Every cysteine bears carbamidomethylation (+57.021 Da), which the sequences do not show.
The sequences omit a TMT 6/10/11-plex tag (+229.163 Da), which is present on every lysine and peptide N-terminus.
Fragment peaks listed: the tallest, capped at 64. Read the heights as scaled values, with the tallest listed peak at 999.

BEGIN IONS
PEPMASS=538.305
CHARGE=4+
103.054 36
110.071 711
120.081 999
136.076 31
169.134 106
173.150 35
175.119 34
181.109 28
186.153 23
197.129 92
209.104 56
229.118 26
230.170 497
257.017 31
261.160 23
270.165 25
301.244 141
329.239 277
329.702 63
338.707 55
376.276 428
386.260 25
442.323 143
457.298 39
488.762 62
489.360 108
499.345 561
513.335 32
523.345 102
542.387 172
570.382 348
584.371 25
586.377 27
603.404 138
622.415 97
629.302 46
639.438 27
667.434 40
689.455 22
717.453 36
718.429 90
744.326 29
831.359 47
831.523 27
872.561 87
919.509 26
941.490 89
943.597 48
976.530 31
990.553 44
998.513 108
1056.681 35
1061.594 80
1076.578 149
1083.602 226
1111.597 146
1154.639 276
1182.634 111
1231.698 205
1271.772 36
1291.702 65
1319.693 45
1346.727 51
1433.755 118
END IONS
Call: LGAVFNQVAFPLQYTPR
Chance of being right: 45%
Precursor neutral mass: 2149.191 Da
Assignments: 175.119 -> y1 | 1433.755 -> y12 | 570.382 -> b4 | 717.453 -> b5 | 542.387 -> a4 | 689.455 -> a5 | 120.081 -> imm. F | 136.076 -> imm. Y | 230.170 -> tag ion

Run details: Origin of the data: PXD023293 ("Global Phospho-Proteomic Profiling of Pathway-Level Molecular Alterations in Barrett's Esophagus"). Source organism: Homo sapiens. The sample: material: esophageal biopsy; multiplexed: Barrett's esophagus, paired adjacent normal and non-Barrett's control biopsies. Protein cleavage by trypsin. Instrument used: Q Exactive HF-X. The peak lists were processed by MaxQuant, which moves fragments of known charge to their 1+ m/z.